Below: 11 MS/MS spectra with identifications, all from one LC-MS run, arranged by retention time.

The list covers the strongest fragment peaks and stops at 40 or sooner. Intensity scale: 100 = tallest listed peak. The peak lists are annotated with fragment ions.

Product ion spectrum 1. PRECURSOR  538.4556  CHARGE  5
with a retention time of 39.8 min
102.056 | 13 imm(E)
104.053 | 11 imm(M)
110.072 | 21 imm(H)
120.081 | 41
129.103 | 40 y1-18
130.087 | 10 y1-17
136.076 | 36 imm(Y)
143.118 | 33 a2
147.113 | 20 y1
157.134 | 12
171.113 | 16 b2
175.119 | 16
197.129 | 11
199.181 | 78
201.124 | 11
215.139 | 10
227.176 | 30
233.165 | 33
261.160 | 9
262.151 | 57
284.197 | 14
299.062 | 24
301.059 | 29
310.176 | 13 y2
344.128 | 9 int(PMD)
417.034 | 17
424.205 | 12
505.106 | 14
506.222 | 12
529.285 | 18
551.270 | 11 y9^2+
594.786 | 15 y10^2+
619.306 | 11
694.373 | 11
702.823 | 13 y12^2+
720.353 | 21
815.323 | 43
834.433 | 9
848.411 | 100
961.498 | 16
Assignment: AVQLKEEEEPMDTSSVTHTEHYK, probability 0.90

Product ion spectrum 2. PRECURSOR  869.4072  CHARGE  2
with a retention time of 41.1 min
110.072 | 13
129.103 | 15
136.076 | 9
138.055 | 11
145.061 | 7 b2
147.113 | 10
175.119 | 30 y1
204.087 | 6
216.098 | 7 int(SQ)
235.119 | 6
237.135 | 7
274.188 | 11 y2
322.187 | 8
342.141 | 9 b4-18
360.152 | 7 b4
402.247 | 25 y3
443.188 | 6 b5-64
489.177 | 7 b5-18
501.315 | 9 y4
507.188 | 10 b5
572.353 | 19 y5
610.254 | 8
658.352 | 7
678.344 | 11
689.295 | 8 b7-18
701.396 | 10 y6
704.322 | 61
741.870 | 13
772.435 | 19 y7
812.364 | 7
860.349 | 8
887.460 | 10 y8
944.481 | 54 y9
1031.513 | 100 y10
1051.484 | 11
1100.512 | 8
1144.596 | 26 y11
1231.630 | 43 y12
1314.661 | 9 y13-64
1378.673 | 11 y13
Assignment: SGSQM[+15.9949]SLSGDAEAVQVR, probability 0.99

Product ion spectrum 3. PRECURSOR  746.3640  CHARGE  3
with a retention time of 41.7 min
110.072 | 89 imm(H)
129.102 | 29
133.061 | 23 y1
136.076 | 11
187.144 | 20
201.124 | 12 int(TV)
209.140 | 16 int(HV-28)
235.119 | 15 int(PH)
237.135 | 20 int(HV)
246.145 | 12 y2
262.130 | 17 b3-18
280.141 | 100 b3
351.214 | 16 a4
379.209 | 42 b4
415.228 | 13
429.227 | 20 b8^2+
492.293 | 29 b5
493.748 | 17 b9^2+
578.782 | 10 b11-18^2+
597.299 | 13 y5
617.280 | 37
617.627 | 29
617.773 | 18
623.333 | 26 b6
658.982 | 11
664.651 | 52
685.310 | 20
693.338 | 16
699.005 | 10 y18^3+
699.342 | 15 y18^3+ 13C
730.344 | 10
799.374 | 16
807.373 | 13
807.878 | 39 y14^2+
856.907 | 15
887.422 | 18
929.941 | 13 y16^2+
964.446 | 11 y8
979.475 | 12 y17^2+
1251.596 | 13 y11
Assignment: AAHVLMPHESTVEHTHVDIN, probability 0.99

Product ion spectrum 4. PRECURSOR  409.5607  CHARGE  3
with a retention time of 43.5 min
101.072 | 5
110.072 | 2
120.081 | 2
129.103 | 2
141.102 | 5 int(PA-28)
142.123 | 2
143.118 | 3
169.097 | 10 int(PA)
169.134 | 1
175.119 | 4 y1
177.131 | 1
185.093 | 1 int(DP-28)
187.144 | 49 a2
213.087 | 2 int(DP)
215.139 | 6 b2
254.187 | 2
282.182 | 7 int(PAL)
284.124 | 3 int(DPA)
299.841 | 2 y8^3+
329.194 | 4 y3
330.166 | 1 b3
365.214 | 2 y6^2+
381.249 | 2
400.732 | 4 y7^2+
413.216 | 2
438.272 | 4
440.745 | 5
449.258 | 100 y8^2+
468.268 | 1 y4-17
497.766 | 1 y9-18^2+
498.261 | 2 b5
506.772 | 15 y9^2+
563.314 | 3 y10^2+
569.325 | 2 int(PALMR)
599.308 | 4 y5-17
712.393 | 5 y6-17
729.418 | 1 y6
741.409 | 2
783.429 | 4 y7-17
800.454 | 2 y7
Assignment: TLDPALMRPGR, probability 0.99

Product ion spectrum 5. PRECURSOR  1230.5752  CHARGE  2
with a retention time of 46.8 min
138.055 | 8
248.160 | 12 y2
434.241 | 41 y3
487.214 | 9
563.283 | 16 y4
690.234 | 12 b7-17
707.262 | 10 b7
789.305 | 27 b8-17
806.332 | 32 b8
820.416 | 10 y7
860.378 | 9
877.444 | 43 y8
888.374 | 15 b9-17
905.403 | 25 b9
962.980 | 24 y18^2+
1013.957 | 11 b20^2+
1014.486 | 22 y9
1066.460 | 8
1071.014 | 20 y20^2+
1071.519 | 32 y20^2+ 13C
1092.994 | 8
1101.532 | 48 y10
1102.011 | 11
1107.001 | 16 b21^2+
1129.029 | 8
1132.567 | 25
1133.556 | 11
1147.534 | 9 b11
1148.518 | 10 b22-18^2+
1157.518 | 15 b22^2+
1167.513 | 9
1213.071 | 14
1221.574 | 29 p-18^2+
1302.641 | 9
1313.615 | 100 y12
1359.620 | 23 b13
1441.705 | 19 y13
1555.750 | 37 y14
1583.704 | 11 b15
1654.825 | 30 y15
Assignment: GFDSEGNVVNKPDSHGGSLEWTK, probability 0.99

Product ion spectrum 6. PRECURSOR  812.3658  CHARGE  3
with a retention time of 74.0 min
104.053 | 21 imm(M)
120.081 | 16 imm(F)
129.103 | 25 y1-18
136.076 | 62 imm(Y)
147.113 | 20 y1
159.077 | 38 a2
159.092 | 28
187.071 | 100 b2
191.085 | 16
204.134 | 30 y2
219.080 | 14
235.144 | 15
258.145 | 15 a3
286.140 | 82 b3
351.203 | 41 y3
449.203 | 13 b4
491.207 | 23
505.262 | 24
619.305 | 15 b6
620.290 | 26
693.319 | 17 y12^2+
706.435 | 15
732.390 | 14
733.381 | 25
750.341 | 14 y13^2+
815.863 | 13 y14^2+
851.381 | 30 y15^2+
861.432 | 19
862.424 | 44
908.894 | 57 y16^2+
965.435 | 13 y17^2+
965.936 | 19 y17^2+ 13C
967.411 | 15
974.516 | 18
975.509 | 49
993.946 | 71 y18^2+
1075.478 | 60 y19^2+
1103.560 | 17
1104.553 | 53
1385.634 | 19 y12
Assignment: N[+0.9840]AVYGIDAMNPSSRDDFTEFGK, probability 0.99

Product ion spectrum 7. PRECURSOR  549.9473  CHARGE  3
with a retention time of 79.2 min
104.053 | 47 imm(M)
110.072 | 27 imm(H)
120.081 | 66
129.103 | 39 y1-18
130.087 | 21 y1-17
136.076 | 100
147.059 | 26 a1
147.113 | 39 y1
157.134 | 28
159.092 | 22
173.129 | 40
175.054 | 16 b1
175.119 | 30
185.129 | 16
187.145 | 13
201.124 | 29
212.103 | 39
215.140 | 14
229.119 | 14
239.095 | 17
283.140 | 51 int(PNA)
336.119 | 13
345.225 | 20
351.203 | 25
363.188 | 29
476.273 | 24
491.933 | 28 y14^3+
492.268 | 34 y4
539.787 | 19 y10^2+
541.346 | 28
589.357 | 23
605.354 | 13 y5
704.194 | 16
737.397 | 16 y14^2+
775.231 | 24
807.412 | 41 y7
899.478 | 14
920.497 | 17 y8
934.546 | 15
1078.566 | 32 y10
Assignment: [+43.0058]-MPNALSALSDLHAHK, probability 0.99

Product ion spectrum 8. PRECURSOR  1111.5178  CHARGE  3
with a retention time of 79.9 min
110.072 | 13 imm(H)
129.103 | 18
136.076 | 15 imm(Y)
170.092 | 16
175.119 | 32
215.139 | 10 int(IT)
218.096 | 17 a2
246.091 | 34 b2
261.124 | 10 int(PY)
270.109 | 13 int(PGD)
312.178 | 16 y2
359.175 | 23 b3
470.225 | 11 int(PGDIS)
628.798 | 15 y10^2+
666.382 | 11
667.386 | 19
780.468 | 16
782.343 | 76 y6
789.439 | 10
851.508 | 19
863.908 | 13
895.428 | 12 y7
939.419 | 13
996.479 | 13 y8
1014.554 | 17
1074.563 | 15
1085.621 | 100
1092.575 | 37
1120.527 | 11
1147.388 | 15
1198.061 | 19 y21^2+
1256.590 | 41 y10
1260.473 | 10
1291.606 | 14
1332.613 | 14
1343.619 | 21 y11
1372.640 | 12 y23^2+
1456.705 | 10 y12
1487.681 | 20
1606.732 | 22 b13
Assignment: NMITQYWPDRETAPGDISPYTIPEEDRH via the M+1 peak, probability 0.90

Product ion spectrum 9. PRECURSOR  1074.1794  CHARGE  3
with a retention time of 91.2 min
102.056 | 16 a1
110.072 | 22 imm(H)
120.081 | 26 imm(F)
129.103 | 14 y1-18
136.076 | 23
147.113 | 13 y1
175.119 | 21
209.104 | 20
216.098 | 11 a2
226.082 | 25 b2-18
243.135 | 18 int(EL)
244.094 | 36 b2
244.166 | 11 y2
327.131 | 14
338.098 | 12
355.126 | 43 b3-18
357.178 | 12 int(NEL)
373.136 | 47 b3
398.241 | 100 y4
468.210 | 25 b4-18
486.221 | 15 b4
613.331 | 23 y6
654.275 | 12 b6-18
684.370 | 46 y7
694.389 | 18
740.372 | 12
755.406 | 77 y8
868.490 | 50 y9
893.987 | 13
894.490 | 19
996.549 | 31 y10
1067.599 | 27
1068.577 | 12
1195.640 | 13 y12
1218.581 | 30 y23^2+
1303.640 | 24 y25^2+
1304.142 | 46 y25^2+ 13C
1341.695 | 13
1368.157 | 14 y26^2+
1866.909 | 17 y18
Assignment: Q[+0.9840]NELEGLGDIFHPMNAEEQAQLAASQPGPK, probability 0.95

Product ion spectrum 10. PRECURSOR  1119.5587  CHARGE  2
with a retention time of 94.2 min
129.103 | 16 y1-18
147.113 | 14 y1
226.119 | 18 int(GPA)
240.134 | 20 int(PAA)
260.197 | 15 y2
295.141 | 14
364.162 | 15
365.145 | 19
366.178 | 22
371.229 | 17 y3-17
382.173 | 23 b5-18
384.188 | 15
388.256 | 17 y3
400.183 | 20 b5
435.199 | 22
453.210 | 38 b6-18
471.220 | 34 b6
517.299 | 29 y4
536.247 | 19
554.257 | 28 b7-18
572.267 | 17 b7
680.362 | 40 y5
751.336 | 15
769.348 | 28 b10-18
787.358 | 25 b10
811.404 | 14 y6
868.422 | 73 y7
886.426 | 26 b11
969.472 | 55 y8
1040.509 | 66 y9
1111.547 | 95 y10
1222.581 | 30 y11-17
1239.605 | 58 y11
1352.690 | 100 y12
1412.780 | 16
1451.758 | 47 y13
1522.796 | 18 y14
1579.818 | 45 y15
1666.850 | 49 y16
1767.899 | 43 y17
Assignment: SSGPAATSGAVLQAATGMYEQLK, probability 0.99

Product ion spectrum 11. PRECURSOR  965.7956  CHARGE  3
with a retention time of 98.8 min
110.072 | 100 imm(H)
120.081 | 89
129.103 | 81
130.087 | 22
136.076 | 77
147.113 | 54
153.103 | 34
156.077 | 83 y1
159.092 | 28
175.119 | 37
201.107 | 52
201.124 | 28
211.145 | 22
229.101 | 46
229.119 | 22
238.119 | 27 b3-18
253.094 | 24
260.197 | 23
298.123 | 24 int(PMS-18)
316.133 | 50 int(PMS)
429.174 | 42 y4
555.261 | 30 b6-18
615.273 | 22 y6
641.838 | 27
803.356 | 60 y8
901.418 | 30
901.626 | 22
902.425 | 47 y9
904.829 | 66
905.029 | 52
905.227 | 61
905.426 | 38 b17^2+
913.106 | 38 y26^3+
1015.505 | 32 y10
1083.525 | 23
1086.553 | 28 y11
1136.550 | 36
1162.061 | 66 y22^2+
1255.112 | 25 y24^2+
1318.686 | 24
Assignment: GTPMSVGTLEEIIDDNHAIVSTSVGSEH, probability 0.90

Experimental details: Source species: Homo sapiens. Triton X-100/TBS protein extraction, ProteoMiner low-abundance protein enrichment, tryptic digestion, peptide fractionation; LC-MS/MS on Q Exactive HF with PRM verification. Conditions of this sample: material: bladder tissue; method: LC-MS/MS, Q Exactive HF. Dissociation method: HCD.